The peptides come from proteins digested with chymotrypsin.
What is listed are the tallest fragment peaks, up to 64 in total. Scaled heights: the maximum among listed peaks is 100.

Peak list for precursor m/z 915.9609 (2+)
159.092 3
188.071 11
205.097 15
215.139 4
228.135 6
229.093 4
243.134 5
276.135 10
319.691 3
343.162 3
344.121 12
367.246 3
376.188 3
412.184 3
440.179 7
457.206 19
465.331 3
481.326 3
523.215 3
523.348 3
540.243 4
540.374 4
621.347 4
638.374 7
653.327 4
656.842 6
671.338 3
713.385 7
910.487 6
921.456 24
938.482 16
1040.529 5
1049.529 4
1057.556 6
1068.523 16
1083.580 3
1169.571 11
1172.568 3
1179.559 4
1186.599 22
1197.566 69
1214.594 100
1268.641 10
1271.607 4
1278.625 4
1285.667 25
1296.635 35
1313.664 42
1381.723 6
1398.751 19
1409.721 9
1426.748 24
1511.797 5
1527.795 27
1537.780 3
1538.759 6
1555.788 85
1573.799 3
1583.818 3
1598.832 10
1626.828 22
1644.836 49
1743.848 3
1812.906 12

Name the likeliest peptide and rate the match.
PIRRDNGEFEVIEAW (almost certain, 98%)

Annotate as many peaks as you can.
159.092	W immonium
205.097	y1
215.139	int. IE-CO
243.134	int. IE
276.135	y2
367.246	b3
376.188	int. FEV
523.348	b4
621.347	b5-NH3
638.374	b5
910.487	a8
921.456	b8-NH3
938.482	b8
1068.523	b9-NH3
1186.599	a10
1197.566	b10-NH3
1214.594	b10
1285.667	a11
1296.635	b11-NH3
1313.664	b11
1398.751	a12
1409.721	b12-NH3
1426.748	b12
1527.795	a13
1537.780	b13-H2O
1538.759	b13-NH3
1555.788	b13
1598.832	a14
1626.828	b14

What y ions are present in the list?
y1 and y2.

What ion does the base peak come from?
m/z 1214.594: b10, the first 10 residues (PIRRDNGEFE), charge 1+.

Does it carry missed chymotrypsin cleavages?
n = 1; after F9.